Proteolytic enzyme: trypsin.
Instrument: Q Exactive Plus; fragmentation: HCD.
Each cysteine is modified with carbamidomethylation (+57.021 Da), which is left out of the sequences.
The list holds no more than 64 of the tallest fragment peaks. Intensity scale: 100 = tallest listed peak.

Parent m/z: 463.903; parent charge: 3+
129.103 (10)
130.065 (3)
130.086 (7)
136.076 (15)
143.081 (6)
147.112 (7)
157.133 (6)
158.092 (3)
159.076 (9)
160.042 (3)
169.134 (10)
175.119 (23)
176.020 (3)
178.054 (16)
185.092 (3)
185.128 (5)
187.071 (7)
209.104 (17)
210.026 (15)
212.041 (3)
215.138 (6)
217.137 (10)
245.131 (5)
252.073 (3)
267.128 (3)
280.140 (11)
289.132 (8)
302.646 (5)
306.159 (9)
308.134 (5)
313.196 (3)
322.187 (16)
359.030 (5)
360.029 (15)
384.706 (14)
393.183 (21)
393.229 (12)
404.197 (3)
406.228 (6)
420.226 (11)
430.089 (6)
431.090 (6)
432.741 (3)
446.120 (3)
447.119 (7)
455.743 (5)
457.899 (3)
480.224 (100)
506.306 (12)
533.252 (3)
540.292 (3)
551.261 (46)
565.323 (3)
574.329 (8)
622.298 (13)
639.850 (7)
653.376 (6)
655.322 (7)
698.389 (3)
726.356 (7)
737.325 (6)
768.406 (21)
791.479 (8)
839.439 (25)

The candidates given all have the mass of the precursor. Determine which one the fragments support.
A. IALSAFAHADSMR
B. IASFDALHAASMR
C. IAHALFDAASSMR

Option C, IAHALFDAASSMR. Count the b and y ions that match: 4 for A, 3 for B and 16 for C.

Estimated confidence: 0.99
Ions assigned: {"143.081": "AA internal", "157.133": "a2", "158.092": "y1-17", "159.076": "AS internal", "175.119": "y1", "185.128": "b2", "187.071": "DA internal", "209.104": "AH internal", "267.128": "y5-18^2", "280.140": "AHA internal", "289.132": "y2-17", "302.646": "y6-18^2", "306.159": "y2", "322.187": "b3", "384.706": "b7^2", "393.229": "b4", "420.226": "b8^2", "455.743": "b9^2", "457.899": "precursor-18^3", "480.224": "y4", "506.306": "b5", "533.252": "y5-18", "551.261": "y5", "622.298": "y6", "653.376": "b6", "737.325": "y7", "768.406": "b7", "839.439": "b8"}